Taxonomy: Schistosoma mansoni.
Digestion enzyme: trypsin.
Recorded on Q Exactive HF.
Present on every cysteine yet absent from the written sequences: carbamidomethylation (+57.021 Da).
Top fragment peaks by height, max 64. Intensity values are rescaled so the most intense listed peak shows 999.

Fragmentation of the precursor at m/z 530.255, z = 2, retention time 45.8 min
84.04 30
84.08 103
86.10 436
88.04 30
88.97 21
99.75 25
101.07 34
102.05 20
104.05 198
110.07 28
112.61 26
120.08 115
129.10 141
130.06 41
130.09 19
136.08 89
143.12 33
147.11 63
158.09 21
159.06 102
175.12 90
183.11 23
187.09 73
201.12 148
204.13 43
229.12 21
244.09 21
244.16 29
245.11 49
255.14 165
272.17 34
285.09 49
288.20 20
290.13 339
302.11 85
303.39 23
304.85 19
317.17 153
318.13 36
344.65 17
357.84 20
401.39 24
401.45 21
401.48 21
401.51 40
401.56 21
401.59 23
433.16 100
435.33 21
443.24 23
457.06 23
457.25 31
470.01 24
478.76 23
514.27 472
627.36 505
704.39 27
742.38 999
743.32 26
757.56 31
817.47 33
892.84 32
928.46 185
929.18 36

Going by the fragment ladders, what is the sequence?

The neutral mass is 1058.495 Da for the 2+ precursor at m/z 530.255.

y series from the C-terminal end, starting value H2O + H+ (19.018):
y1 175.12: +156.10 = R
y2 272.17: +97.05 = P
y4 457.25: +185.08 = a mass that would fit A + N, or G + Q
y5 514.27: +57.02 = G
y6 627.36: +113.09 = L/I
y7 742.38: +115.02 = D
y8 928.46: +186.08 = W
What is left from the last y ion to MH+: 131.04 = M

From a start of one proton (1.007), the b ions read from the N-terminal end:
b2 318.13: +317.12 = a mass that would fit M + W
b3 433.16: +115.03 = D

Putting the steps together: MWDLG[185.08 Da]PR. This is not a full sequence. L = Leu or Ile.

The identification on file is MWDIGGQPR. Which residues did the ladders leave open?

185.08 Da is GQ, whose residues add up to 185.080.
Peptide mass: 1058.497 Da (calculated).

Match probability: 0.99
Peak annotations: y7 at 742.38 | y6 at 627.36 | y5 at 514.27 | imm L/I at 86.10 | a2 at 290.13 | imm M at 104.05 | y8 at 928.46 | y2-NH3 at 255.14 | internal DI-CO at 201.12 | b3 at 433.16 | y1 at 175.12 | internal WD at 302.11 | b2 at 318.13 | imm Q at 101.07 | y2 at 272.17 | y4 at 457.25 | imm Q-NH3 at 84.04 | imm D at 88.04 | internal DI at 229.12 | y1-NH3 at 158.09